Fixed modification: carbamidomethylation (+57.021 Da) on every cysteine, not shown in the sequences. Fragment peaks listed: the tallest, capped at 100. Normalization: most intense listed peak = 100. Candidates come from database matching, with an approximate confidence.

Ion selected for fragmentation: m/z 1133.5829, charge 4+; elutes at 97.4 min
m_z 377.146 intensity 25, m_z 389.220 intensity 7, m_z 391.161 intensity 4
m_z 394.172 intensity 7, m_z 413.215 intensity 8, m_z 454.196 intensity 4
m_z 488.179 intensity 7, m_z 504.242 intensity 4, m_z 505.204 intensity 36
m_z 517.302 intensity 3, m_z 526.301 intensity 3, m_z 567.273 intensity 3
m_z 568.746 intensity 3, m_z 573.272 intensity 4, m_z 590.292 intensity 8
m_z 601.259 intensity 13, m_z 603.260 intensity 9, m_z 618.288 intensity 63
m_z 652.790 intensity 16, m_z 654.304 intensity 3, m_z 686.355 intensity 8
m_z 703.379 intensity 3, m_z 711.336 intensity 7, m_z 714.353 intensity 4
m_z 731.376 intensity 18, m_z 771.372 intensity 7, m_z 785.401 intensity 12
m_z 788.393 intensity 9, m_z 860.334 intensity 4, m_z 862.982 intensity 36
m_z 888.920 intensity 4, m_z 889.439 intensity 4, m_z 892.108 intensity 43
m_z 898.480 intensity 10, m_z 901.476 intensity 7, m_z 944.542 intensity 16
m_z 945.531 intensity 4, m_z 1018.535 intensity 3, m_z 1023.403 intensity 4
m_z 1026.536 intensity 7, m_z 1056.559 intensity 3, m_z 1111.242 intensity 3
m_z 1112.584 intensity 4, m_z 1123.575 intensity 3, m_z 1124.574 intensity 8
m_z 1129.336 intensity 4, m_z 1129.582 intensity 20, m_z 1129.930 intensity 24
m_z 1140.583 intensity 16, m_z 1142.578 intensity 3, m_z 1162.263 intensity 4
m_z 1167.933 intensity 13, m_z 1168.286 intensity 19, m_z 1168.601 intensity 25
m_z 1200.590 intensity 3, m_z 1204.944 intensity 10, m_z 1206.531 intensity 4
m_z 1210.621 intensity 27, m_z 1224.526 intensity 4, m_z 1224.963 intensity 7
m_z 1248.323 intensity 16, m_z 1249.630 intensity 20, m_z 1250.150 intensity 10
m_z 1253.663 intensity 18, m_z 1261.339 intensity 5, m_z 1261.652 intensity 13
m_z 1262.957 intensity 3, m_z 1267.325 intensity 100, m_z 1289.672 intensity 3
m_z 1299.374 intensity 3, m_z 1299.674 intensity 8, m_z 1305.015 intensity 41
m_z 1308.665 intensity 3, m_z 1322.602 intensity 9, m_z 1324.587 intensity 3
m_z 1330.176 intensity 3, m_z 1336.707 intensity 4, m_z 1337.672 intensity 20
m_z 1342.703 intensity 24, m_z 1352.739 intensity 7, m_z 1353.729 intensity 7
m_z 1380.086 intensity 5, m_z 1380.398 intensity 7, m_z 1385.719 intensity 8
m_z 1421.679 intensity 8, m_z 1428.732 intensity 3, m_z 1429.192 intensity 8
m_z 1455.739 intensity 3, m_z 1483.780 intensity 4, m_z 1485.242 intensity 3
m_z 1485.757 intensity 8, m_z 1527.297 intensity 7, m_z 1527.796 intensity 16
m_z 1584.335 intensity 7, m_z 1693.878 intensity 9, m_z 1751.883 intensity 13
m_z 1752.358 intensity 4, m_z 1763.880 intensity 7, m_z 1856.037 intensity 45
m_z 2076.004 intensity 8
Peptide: NDFQLIGIQDGYLSLLQDSGEVREDLRLPEGDLGKEIEQK selected as M+1 (confidence 90%)
Elemental formula: C197H317N53O69 | Share of listed intensity explained: 52% | Cleavages seen: 14 of 39 | Protein match: Eukaryotic translation initiation factor 5A-1 (EIF5A, P63241) | Species: Homo sapiens | Measured neutral mass: 4530.302 Da (M+1 peak) | Order not fixed by the main ion series: N1-F3, G11-L13, L15-D25, L26-L28, P29-D32, L33-E36, I37-K40
Fragment ions: {"377.15": "b_3", "389.22": "internal FQL", "391.16": "internal DFQ", "488.18": "b_4-NH3", "505.20": "b_4", "517.30": "y_4", "590.29": "a_5", "601.26": "b_5-NH3", "618.29": "b_5", "703.38": "a_6", "714.35": "b_6-NH3", "731.38": "b_6", "771.37": "b_7-NH3", "788.39": "b_7", "862.98": "y_15^2", "901.48": "b_8", "944.54": "y_8", "1018.54": "y_27^3", "1129.58": "y_30^3", "1167.93": "y_31^3", "1168.60": "y_20-NH3^2", "1210.62": "y_32^3", "1248.32": "y_33^3", "1267.33": "y_34^3", "1305.02": "y_35^3", "1337.67": "b_24-NH3^2", "1342.70": "y_12", "1483.78": "y_26^2", "1527.30": "y_27^2", "1527.80": "y_27^2 iso1", "1693.88": "y_30^2"}

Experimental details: This sample is of Homo sapiens origin. Recorded for this sample: material: lung tissue; clinical group: lung adenocarcinoma tumor; method: nanoLC-MS/MS, Q Exactive Plus, data-dependent, label-free. The digest was prepared with trypsin. MS2 fragmentation method: HCD.